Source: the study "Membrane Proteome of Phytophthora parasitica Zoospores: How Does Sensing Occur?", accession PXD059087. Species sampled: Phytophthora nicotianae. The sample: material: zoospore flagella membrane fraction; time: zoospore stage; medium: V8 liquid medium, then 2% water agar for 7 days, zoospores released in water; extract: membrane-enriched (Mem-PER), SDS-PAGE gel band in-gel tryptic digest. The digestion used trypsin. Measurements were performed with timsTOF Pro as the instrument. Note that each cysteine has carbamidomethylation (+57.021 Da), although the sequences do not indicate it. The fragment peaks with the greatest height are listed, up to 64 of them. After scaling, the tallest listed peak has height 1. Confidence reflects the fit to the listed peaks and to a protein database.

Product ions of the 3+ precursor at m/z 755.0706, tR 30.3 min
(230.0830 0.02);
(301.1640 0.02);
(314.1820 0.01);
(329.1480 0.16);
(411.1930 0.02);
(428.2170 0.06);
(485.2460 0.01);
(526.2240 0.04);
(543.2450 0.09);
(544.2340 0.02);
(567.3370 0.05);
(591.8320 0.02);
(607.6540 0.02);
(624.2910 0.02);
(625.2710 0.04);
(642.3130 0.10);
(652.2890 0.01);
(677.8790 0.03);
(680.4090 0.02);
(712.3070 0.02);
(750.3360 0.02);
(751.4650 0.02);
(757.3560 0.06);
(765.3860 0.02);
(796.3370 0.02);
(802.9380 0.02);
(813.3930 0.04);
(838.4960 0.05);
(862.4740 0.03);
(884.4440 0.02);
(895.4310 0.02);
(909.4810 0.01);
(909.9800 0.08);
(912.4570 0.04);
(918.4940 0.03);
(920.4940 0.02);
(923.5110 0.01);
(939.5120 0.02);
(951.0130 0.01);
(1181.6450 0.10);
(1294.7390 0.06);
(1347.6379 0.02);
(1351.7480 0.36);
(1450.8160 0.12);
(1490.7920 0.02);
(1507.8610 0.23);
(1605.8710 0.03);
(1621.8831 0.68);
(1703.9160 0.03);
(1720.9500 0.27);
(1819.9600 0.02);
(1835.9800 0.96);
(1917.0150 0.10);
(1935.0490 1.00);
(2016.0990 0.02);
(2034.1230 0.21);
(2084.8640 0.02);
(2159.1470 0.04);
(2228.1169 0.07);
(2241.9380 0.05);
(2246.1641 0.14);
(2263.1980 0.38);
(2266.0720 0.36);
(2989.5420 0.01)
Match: DNVVDVNGVGINQTSALHLAAR (confident)
Modifications: none; Chemical formula: C95H159N31O33; Calculated monoisotopic mass: 2262.1717 Da; Mass error: +8.1 ppm; Share of listed intensity explained: 79%; Backbone bonds with an ion: 13 of 21; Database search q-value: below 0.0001; Observed mass: 2262.190 Da; Residues the ladder does not order: D1-N2, N12-T14, A16-L17, H18-R22
Annotation:
| m/z | ion |
|---|---|
| 329.15 | b3 |
| 411.19 | b4-NH3 |
| 428.22 | b4 |
| 526.22 | b5-NH3 |
| 543.25 | b5 |
| 567.34 | y5 |
| 642.31 | b6 |
| 751.47 | y7 |
| 802.94 | y16-NH3 2+ |
| 838.50 | y8 |
| 895.43 | b9-NH3 |
| 909.48 | y18-H2O 2+ |
| 909.98 | y18-NH3 2+ |
| 912.46 | b9 |
| 918.49 | y18 2+ |
| 1181.65 | y11 |
| 1294.74 | y12 |
| 1351.75 | y13 |
| 1450.82 | y14 |
| 1507.86 | y15 |
| 1621.88 | y16 |
| 1703.92 | y17-NH3 |
| 1720.95 | y17 |
| 1835.98 | y18 |
| 1935.05 | y19 |
| 2016.10 | y20-H2O |
| 2034.12 | y20 |
| 2263.20 | p |